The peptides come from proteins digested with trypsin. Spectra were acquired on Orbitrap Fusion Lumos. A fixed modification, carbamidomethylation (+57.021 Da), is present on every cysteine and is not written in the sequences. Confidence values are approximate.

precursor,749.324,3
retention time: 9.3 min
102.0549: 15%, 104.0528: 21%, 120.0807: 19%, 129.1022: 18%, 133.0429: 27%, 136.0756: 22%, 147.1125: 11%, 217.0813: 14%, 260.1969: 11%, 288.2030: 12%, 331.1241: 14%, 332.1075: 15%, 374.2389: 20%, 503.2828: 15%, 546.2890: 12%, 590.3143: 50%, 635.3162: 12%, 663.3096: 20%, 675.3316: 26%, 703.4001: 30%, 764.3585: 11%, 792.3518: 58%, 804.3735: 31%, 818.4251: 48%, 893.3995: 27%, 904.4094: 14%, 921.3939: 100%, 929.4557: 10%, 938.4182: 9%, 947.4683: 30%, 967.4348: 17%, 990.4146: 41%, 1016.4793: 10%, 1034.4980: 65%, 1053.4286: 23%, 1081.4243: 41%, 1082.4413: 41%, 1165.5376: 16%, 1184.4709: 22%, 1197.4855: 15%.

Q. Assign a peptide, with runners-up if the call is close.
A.
1. VDREYEECMSEDLSENIK (confident)

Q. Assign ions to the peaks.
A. y1 147.1125, y2 260.1969, y3 374.2389, y4 503.2828, y5 590.3143, y6 703.4001, y7 818.4251, y8 947.4683, y9 1034.4980, y10 1165.5376, b5 663.3096, b6 792.3518, b7 921.3939, b8 1081.4243, y1-H2O 129.1022, y8-H2O 929.4557, a5 635.3162, a6 764.3585, a7 893.3995, a8 1053.4286, int. SE 217.0813, int. SEN 331.1241, int. SED 332.1075, immonium E 102.0549, immonium M 104.0528, immonium C(cam) 133.0429, immonium Y 136.0756

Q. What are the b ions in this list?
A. b5, b6, b7 and b8.

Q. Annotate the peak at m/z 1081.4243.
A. m/z 1081.4243 is assigned as b8, that is, the first 8 residues (VDREYEEC), charge 1+.

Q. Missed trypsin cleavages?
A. The count is 1, after R3.

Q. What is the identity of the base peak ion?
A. The peak at m/z 921.3939 is assigned to b7, which represents the first 7 residues (VDREYEE), charge 1+.